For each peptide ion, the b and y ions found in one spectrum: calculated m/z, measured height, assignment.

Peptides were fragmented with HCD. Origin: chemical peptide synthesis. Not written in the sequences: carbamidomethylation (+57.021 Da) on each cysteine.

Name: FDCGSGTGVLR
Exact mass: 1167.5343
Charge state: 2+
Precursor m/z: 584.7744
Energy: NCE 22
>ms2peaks
(175.119 7) [y1+]
(263.103 27) [b2+]
(288.203 11) [y2+]
(387.271 2) [y3+]
(423.133 28) [b3+]
(444.293 13) [y4+]
(453.727 100) [y9++]
(480.155 5) [b4+]
(511.240 14) [y10++]
(545.341 7) [y5+]
(567.187 8) [b5+]
(602.362 30) [y6+]
(624.208 2) [b6+]
(689.394 20) [y7+]
(725.256 3) [b7+]
(746.416 49) [y8+]
(881.346 2) [b9+]
(906.446 32) [y9+]
(994.430 2) [b10+]
(1021.473 9) [y10+]

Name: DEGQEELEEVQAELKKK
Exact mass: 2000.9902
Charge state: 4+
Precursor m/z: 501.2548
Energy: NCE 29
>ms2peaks
(147.113 21) [y1+]
(245.077 28) [b2+]
(258.697 1) [y4++]
(275.208 9) [y2+]
(302.098 6) [b3+]
(315.203 1) [y8+++]
(358.737 7) [y6++]
(401.231 1) [y10+++]
(403.303 4) [y3+]
(422.766 17) [y7++]
(430.157 17) [b4+]
(438.926 9) [y11+++]
(472.300 29) [y8++]
(516.387 6) [y4+]
(536.822 65) [y9++]
(559.199 27) [b5+]
(601.343 100) [y10++]
(645.429 4) [y5+]
(657.885 54) [y11++]
(688.242 27) [b6+]
(716.466 14) [y6+]
(722.406 10) [y12++]
(786.928 11) [y13++]
(801.326 4) [b7+]
(844.525 11) [y7+]
(943.594 4) [y8+]

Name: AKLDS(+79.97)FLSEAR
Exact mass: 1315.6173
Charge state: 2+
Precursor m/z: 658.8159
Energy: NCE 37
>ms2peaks
(175.119 92) [y1+]
(200.139 90) [b2+]
(246.156 100) [y2+]
(313.223 40) [b3+]
(375.199 21) [y3+]
(462.231 84) [y4+]
(575.315 69) [y5+]
(722.383 65) [y6+]
(1117.493 14) [y9+]

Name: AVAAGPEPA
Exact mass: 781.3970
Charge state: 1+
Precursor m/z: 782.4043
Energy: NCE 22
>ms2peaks
(187.108 17) [y2+]
(242.150 2) [b3+]
(313.187 5) [b4+]
(370.208 9) [b5+]
(413.203 45) [y4+]
(467.261 4) [b6+]
(470.225 53) [y5+]
(541.262 74) [y6+]
(596.304 100) [b7+]
(612.299 40) [y7+]
(693.357 4) [b8+]

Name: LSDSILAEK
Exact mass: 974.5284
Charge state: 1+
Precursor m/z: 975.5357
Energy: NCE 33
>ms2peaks
(147.113 18) [y1+]
(201.123 27) [b2+]
(276.155 25) [y2+]
(316.150 32) [b3+]
(347.193 68) [y3+]
(403.182 100) [b4+]
(460.277 96) [y4+]
(516.266 57) [b5+]
(573.361 14) [y5+]
(629.350 11) [b6+]
(660.393 23) [y6+]
(700.388 6) [b7+]
(775.420 8) [y7+]
(829.430 3) [b8+]
(862.452 7) [y8+]

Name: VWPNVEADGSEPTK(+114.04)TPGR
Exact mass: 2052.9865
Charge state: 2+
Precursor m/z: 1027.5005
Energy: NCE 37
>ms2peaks
(175.119 11) [y1+]
(232.140 2) [y2+]
(286.155 15) [b2+]
(329.193 58) [y3+]
(430.241 28) [y4+]
(497.251 3) [b4+]
(672.379 8) [y5+]
(773.426 6) [y6+]
(870.479 100) [y7+]
(999.522 17) [y8+]
(1086.554 13) [y9+]
(1143.575 91) [y10+]
(1258.602 38) [y11+]
(1329.639 45) [y12+]
(1458.682 37) [y13+]
(1557.750 14) [y14+]
(1671.793 6) [y15+]
(1768.846 8) [y16+]

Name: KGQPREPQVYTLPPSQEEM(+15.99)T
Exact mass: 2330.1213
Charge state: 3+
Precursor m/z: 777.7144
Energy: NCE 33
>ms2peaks
(120.066 8) [y1+]
(186.124 3) [b2+]
(267.101 48) [y2+]
(314.182 4) [b3+]
(396.144 8) [y3+]
(461.249 26) [b8++]
(510.783 35) [b9++]
(567.336 10) [b5+]
(592.315 28) [b10++]
(642.838 56) [b11++]
(696.379 5) [b6+]
(699.380 100) [b12++]
(747.907 18) [b13++]
(796.433 3) [b14++]
(837.329 7) [y7+]
(839.949 10) [b15++]
(903.979 13) [b16++]
(921.490 5) [b8+]
(934.382 42) [y8+]
(968.500 9) [b17++]
(1020.559 8) [b9+]
(1033.021 8) [b18++]
(1183.622 3) [b10+]
(1284.670 3) [b11+]
(1397.754 25) [b12+]